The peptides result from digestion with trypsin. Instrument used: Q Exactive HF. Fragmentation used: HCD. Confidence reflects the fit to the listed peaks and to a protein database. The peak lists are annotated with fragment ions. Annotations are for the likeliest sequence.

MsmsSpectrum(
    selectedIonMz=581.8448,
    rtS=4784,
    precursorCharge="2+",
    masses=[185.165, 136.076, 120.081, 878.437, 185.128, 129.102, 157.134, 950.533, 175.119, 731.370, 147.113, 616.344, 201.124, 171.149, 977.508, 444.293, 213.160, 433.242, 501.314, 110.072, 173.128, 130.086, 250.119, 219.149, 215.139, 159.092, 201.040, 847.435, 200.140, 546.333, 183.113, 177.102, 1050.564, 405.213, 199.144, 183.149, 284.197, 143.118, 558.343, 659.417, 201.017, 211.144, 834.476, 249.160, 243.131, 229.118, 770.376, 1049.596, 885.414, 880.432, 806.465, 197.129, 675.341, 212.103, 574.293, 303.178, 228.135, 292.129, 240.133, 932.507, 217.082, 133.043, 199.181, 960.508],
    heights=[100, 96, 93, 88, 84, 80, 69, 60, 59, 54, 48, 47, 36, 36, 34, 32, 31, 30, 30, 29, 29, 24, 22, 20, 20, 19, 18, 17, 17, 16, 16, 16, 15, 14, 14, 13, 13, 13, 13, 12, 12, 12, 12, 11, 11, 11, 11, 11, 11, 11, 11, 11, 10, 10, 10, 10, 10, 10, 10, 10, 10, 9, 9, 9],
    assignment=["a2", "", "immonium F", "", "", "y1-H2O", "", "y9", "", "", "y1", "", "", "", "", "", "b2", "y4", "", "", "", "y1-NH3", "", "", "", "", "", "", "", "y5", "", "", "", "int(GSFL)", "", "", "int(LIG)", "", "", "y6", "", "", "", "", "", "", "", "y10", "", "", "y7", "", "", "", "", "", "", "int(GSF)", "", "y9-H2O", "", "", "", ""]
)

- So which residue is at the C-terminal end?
  Lysine [K].

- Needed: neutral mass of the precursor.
  Neutral mass = 2 × (m/z − 1.00728) = 1161.675 Da.

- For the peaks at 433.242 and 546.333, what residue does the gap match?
  gap=113.091; residue=leucine or isoleucine (L/I); residue mass=113.084

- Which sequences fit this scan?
  IVGSFLIGTQK [almost certain]

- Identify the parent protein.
  Acetyl-CoA hydrolase (GEV33_013200, A0A8J6H0N2), residues 863 to 873.